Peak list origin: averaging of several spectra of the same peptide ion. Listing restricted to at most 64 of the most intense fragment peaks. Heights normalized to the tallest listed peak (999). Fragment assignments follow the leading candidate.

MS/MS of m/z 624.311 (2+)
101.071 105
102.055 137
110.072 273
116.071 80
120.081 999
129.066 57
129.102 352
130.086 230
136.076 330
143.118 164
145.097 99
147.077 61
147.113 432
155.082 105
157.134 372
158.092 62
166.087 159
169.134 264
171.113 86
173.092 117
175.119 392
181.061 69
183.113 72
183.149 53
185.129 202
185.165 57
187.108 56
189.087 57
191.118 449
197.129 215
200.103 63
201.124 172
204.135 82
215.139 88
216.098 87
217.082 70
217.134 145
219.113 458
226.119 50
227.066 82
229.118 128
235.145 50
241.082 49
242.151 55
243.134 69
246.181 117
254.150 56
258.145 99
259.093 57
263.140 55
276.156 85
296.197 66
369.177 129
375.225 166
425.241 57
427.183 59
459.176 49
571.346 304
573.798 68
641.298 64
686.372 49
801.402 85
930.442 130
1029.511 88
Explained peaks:
- 147.113: y1 +K
- 276.156: y2 +E
- 375.225: y3 +V
- 571.346: y5 +PV
- 686.372: y6 +D
- 801.402: y7 +D
- 930.442: y8 +E
- 1029.511: y9 +V
- 219.113: b2 +FA
- 129.102: y1-H2O
- 130.086: y1-NH3
- 258.145: y2-H2O
- 191.118: a2
- 296.197: internal PVV
- 425.241: internal PVVE
- 427.183: internal DDPV
- 459.176: internal VEDD
- 102.055: immonium E
- 120.081: immonium F
Sequence: FAVEDDPVVEK
Estimated probability: 99%
Mods: none
Elemental formula: C56H86N12O20
Source protein: Ion-translocating oxidoreductase complex subunit B (rsxB, P77223)
Position in protein: 29-39
Taxon: Escherichia coli
Stretches of unproven order: F1-A2, P7-V8

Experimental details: Sampled organism(s): Escherichia coli. The fragmentation method was HCD.